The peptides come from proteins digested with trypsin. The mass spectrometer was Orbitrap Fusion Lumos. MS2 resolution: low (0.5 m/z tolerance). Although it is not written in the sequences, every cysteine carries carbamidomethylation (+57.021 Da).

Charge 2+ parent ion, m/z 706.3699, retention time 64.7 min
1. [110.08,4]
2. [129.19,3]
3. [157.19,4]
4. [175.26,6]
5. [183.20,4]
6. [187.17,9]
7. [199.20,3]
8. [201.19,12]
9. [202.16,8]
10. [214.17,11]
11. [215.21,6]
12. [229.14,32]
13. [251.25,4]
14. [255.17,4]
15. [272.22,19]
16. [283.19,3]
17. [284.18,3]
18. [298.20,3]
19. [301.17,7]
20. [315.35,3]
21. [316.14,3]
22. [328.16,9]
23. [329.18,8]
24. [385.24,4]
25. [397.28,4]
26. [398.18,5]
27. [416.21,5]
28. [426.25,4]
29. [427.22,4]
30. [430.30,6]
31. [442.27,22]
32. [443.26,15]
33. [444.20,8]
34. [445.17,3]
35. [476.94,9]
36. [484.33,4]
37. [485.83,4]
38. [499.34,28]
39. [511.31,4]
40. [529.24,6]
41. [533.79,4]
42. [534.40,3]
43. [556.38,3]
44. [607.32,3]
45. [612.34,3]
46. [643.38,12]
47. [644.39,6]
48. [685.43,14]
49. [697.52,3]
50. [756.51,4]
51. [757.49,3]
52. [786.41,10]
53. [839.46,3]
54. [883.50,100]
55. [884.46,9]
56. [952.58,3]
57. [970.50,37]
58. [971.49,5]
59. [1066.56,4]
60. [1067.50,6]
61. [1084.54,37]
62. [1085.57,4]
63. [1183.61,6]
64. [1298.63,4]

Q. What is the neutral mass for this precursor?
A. In daltons, 1410.725, from (m/z − 1.00728) × 2.

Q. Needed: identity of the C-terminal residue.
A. It is arginine (R).

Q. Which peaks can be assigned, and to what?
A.
* 157.19 = y1-H2O
* 175.26 = y1
* 201.19 = a2
* 229.14 = b2
* 255.17 = y2-NH3
* 272.22 = y2
* 328.16 = b3
* 385.24 = y3
* 442.27 = b4 or y4
* 476.94 = y9-H2O 2+
* 499.34 = y5
* 511.31 = b5-H2O
* 529.24 = b5
* 685.43 = y6
* 697.52 = p-H2O 2+
* 786.41 = y7
* 883.50 = y8
* 884.46 = y8 13C
* 970.50 = y9
* 971.49 = y9 13C
* 1066.56 = y10-H2O
* 1067.50 = y10-NH3
* 1084.54 = y10
* 1085.57 = y10 13C
* 1183.61 = y11
* 1298.63 = y12

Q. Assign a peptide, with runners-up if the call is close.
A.
1) IDVNSPTWGGLPR (confidence 99%)